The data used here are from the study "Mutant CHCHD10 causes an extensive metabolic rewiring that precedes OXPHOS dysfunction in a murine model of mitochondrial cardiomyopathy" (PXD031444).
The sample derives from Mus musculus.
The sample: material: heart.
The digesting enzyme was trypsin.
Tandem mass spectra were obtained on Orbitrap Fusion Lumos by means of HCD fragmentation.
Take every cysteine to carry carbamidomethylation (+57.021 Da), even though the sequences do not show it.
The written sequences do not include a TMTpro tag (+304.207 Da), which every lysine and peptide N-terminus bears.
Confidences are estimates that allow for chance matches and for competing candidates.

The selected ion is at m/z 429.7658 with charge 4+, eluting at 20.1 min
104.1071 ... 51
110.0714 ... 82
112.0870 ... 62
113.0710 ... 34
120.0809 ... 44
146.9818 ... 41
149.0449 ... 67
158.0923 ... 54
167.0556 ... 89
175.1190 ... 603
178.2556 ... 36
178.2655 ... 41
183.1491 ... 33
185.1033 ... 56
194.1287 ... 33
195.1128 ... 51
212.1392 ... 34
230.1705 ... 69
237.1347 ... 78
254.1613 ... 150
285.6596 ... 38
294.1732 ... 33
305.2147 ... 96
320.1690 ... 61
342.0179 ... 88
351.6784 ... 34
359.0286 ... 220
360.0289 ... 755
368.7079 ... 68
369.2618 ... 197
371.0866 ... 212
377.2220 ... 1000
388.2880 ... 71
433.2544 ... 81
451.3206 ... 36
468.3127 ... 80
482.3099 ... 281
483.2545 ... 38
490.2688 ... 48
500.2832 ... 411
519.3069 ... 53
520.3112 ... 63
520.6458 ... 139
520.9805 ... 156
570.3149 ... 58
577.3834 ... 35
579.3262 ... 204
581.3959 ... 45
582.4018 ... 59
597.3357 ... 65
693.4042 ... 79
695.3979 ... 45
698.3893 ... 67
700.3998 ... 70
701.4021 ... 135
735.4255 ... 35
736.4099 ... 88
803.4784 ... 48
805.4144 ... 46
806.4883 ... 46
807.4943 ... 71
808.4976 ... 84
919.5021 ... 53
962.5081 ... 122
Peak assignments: 175.1190 is y1 | 500.2832 is y4 | 377.2220 is y6(2+) | 490.2688 is y8(2+) | 369.2618 is b1(2+) | 482.3099 is b3(2+) | 158.0923 is y1-17 | 483.2545 is y4-17 | 735.4255 is y6-18 | 736.4099 is y6-17 | 368.7079 is y6-17(2+) | 962.5081 is y8-17 | 579.3262 is int. PRPLD | 112.0870 is imm. R-17 | 305.2147 is whole tag
Peptide call: KPEPRPLDR
Confidence: high, 99%
Could also be: none
Elemental formula: C64[13C]14H132N18[15N]4O20
Share of listed intensity explained: 45%
Cleavages seen: 4 of 8
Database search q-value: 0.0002
Protein: Large ribosomal subunit protein mL37 (Mrpl37, Q921S7)
Position in protein: 40-48
Taxon: Mus musculus
Stretches of unproven order: P2-E3, P4-R5, P6-D8